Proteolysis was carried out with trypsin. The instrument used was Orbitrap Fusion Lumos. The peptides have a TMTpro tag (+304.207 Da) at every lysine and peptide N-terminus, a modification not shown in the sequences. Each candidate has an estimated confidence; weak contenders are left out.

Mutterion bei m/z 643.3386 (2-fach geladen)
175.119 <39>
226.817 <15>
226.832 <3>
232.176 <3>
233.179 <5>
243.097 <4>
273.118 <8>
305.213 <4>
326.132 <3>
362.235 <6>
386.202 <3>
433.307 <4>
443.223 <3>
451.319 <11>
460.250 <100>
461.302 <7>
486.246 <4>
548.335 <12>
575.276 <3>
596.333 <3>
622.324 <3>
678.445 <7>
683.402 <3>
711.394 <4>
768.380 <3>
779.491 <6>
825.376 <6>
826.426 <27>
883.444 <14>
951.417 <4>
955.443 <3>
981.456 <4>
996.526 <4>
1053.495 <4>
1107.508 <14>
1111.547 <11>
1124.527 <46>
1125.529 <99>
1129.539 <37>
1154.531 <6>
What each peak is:
| m/z | ion |
|---|---|
| 175.119 | y1 |
| 273.118 | y2-NH3 |
| 305.213 | cleaved tag |
| 362.235 | b1 |
| 386.202 | y3-NH3 |
| 433.307 | a2 |
| 443.223 | y4-NH3 |
| 460.250 | y4 |
| 461.302 | b2 |
| 548.335 | b3 |
| 575.276 | y5 |
| 683.402 | a4 |
| 711.394 | b4 |
| 825.376 | y7 |
| 826.426 | b5 |
| 883.444 | b6 |
| 996.526 | b7 |
| 1111.547 | b8 |
Sequence: GVSYDGLDR
Confidence: 99%
Chemical formula: C49[13C]7H89N13[15N]2O19 | Precursor error: -0.6 ppm | Explained intensity: 47% | Neutral mass: 1284.663 Da